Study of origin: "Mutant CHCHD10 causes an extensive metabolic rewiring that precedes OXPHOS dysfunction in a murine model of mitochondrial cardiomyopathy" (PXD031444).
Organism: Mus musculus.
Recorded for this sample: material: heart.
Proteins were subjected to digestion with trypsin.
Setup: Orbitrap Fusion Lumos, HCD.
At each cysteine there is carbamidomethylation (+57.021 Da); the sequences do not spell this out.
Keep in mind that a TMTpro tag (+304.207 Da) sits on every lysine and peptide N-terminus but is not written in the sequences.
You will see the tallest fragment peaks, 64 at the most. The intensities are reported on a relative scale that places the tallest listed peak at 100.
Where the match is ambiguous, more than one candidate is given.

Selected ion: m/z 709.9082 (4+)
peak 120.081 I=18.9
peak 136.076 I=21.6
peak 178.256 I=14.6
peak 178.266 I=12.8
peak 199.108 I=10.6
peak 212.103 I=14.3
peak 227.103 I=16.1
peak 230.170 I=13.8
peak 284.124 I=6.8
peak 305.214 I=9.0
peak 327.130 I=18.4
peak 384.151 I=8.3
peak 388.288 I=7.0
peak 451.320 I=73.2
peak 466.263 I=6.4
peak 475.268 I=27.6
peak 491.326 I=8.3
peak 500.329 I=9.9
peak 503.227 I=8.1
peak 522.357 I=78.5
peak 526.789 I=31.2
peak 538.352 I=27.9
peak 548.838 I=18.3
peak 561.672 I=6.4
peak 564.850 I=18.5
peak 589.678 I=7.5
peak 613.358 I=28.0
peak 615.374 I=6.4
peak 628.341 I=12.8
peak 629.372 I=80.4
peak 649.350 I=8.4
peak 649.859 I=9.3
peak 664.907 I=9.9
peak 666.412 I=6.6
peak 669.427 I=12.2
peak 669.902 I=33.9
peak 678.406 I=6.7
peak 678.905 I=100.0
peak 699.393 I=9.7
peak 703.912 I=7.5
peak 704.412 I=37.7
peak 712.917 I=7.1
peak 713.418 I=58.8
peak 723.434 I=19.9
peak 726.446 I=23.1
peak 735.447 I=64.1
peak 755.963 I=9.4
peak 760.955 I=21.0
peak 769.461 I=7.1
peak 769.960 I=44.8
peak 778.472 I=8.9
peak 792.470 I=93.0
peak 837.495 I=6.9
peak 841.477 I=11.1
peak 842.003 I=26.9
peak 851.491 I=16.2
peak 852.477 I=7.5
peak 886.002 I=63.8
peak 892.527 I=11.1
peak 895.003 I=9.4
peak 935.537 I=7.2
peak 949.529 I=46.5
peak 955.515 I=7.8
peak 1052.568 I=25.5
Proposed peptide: MKIDELSLYSVPEGQSK 0.99
PTMs: only the fixed ones
Elemental formula: C108[13C]21H213N23[15N]6O38S
Monoisotopic mass: 2835.5874 Da
Precursor error: +5.7 ppm
Backbone bonds with an ion: 14 of 16
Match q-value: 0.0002
From protein: MICOS complex subunit Mic26 (Apoo, Q9DCZ4)
Residues: 35-51
Taxon: Mus musculus
Neutral mass: 2835.604 Da
Residues the ladder does not order: M1-I3
Annotation:
y1 451.320
y2 538.352
y3 666.412
y4 723.434
y5 852.477
y6 949.529
y6++ 475.268
b3++ 491.326
b4++ 548.838
b5++ 613.358
b6++ 669.902
b7++ 713.418
b8++ 769.960
b9++ 851.491
b10++ 895.003
y6-H2O++ 466.263
b7-H2O++ 704.412
b8-H2O++ 760.955
b10-H2O++ 886.002
b11-H2O++ 935.537
int. PE-CO 199.108
int. PE 227.103
int. PEG 284.124
Y immonium 136.076
intact tag 305.214
Another precursor seems to contribute: KVYEEVLNVTPNDGFAK [z=4] - y2 522.357, y3 669.427, y4 726.446, y5 841.477, y6 955.515, y7 1052.568